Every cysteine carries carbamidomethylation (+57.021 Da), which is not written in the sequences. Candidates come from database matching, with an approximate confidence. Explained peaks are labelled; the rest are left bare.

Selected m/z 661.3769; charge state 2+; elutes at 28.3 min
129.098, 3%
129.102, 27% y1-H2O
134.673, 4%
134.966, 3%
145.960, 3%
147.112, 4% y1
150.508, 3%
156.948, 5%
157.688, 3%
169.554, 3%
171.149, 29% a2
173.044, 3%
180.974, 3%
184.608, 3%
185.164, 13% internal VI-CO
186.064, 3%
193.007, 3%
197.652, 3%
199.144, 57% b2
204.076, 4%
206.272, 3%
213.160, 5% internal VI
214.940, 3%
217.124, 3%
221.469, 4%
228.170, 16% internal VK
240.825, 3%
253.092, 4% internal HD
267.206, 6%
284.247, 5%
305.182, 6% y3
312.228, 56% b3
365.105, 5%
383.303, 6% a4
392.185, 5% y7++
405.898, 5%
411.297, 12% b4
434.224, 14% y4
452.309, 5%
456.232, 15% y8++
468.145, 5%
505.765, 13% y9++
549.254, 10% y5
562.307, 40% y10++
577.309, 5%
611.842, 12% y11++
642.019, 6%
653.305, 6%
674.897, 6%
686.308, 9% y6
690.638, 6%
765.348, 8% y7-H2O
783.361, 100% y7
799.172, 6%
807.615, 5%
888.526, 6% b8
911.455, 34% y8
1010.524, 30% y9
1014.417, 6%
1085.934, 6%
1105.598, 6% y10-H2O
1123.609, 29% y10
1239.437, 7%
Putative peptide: VVIVKPHDEGTK (prob. 99%)
Molecular formula: C59H100N16O18; Explained intensity: 79%; Backbone bonds with an ion: 10 of 11; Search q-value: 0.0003; Observed mass: 1320.739 Da

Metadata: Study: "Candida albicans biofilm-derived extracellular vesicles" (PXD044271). Sample: Candida albicans. Recorded for this sample: strain: SC5314; material: biofilm-derived extracellular vesicles; medium: RPMI 1640 with HEPES; time: 48 h biofilm growth. The digestion used trypsin. The mass spectrometer was Q Exactive HF.